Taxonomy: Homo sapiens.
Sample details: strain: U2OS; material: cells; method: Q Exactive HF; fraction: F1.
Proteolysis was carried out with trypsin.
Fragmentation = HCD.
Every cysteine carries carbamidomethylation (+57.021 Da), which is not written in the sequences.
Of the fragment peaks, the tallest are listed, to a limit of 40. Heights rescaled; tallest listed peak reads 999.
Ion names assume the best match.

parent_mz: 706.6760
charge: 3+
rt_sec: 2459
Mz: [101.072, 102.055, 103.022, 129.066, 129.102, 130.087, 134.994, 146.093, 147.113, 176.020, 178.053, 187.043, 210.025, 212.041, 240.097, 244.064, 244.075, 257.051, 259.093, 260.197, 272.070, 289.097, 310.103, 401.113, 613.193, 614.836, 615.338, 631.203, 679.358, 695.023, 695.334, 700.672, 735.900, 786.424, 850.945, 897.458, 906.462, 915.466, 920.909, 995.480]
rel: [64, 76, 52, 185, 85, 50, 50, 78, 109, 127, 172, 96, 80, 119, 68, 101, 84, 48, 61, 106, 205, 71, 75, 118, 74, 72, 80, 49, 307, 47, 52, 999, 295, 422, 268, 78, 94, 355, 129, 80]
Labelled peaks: y1 +K 147.113, y2 +L 260.197, y10++ 614.836, y11++ +E 679.358, y12++ +I 735.900, y13++ +T 786.424, y14++ +E 850.945, y15++ +E 915.466, y16++ +C 995.480, b2 +QC 289.097, y1-H2O 129.102, y1-NH3 130.087, y15-H2O++ 906.462, b2-NH3 272.070, b3-NH3 401.113, b5-NH3 631.203, b15-H2O++ 920.909, a1 101.072, p-H2O+++ 700.672, int. EE 259.093, immonium E 102.055, y10++ M+1 615.338
Likeliest peptide: QCEETIEQLRAENQELK - 0.99
Theoretical neutral mass: 2117.0059 Da
Precursor mass error: +0.1 ppm
Matched intensity: 72%
Species: Homo sapiens
Measured neutral mass: 2117.006 Da